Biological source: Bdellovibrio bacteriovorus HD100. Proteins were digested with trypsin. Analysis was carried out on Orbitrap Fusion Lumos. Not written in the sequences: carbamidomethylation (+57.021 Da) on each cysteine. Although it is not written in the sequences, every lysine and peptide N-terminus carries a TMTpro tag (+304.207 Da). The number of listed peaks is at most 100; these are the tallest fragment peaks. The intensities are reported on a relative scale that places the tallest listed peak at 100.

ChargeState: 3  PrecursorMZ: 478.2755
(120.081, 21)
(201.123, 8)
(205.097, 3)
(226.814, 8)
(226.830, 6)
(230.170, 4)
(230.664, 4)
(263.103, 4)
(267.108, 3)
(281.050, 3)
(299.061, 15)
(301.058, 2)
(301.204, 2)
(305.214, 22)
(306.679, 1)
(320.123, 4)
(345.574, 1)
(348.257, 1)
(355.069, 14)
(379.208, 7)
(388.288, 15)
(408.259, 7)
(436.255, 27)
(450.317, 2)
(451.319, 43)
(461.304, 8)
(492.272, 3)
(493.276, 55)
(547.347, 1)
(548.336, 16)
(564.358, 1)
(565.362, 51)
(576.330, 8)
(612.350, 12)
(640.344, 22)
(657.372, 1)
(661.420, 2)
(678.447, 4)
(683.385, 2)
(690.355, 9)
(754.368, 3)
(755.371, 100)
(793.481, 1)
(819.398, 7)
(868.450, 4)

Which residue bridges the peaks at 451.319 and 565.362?
Subtraction gives 114.043, which matches the residue mass of asparagine (N) (114.043).

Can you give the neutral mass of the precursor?
Applying (m/z − 1.00728) × 3 yields 1431.805 Da.

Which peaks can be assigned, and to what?
451.319 is y(1)+ +K | 565.362 is y(2)+ +N | 678.447 is y(3)+ +L | 793.481 is y(4)+ +D | 436.255 is b(1)+ +M | 493.276 is b(2)+ +G | 640.344 is b(3)+ +F | 755.371 is b(4)+ +D | 868.450 is b(5)+ +L | 547.347 is y(2)-H2O+ | 548.336 is y(2)-NH3+ | 661.420 is y(3)-NH3+ | 408.259 is a(1)+ | 612.350 is a(3)+ | 205.097 is internal-GF | 263.103 is internal-FD | 320.123 is internal-GFD | 120.081 is immonium F | 305.214 is intact tag

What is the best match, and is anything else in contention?
1) MGFDLNK 99%

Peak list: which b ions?
b1, b2, b3, b4 and b5.

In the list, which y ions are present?
y1, y2, y3 and y4.

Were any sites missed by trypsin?
No missed cleavages.